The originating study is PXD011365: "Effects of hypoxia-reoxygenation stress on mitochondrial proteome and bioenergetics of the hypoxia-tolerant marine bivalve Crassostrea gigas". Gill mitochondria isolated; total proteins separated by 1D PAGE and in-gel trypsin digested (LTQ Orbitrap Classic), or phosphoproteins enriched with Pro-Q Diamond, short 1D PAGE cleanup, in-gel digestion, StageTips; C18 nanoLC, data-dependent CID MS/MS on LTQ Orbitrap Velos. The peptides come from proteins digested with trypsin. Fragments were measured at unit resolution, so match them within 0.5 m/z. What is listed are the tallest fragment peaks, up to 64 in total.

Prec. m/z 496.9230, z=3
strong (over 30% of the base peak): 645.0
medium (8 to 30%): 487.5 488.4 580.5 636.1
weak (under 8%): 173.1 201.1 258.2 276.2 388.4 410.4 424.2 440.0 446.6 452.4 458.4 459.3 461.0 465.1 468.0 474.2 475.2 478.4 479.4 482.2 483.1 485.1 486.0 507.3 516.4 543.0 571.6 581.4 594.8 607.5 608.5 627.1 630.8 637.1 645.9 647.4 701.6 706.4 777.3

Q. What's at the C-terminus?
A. K = lysine.

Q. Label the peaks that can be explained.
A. {"y9++": 580.5, "y10++ +E": 645.0, "y11+++ +L": 468.0, "b2 +SL": 201.1, "y10-H2O++": 636.1, "a2": 173.1}

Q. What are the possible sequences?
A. SLEQQQKELEEK
Confidence: very strong

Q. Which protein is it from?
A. Septin-7 (CGI_10003886, K1PCA0), residues 541 to 552 (shared; other genes: 5).

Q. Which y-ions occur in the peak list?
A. y9, y10 and y11.